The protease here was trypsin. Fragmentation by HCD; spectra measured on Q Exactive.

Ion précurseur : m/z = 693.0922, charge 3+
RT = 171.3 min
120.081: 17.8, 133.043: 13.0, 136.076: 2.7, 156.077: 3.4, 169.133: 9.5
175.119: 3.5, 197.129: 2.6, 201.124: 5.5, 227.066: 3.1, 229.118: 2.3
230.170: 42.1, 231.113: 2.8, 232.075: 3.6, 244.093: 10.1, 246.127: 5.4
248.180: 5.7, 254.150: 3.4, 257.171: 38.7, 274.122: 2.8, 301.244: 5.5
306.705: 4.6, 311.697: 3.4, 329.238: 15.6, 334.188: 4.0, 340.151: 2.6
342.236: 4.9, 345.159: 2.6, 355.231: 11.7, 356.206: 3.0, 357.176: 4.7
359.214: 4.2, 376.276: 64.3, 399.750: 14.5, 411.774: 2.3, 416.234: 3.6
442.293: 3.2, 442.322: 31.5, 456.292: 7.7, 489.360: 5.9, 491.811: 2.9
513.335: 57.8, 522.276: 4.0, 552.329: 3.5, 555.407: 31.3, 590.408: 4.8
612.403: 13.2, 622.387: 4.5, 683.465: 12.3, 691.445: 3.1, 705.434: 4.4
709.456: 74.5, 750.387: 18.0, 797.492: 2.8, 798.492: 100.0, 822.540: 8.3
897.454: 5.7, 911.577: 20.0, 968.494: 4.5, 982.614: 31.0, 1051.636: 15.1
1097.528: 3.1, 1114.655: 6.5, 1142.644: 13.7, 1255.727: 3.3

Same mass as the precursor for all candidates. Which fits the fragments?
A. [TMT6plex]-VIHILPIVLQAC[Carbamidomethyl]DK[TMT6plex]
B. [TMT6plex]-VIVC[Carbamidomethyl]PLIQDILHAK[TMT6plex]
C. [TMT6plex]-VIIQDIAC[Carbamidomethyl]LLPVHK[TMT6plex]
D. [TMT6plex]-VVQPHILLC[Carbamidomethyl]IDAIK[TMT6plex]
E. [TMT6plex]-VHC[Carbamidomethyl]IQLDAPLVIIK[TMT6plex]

C - [TMT6plex]-VIIQDIAC[Carbamidomethyl]LLPVHK[TMT6plex]. Number of matched b and y ions: 3 for A, 4 for B, 18 for C, 3 for D and 3 for E.

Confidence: 0.99
Fragment annotation:
- 133.04: immonium C(cam)
- 169.13: PV-CO internal
- 197.13: PV internal
- 201.12: DI-CO internal
- 229.12: DI internal
- 230.17: intact tag
- 232.08: AC[Carbamidomethyl] internal
- 244.09: QD internal
- 246.13: C[Carbamidomethyl]L-CO internal
- 257.17: y2++
- 274.12: C[Carbamidomethyl]L internal
- 301.24: a1+
- 306.71: y3++
- 329.24: b1+
- 334.19: PVH internal
- 345.16: IAC[Carbamidomethyl] internal
- 355.23: y4++
- 357.18: IQD internal
- 376.28: y1+
- 411.77: y5++
- 442.32: b2+
- 513.34: y2+
- 555.41: b3+
- 612.40: y3+
- 683.47: b4+
- 691.45: y4-H2O+
- 709.46: y4+
- 798.49: b5+
- 822.54: y5+
- 911.58: b6+
- 982.61: b7+
- 1114.66: a8+
- 1142.64: b8+
- 1255.73: b9+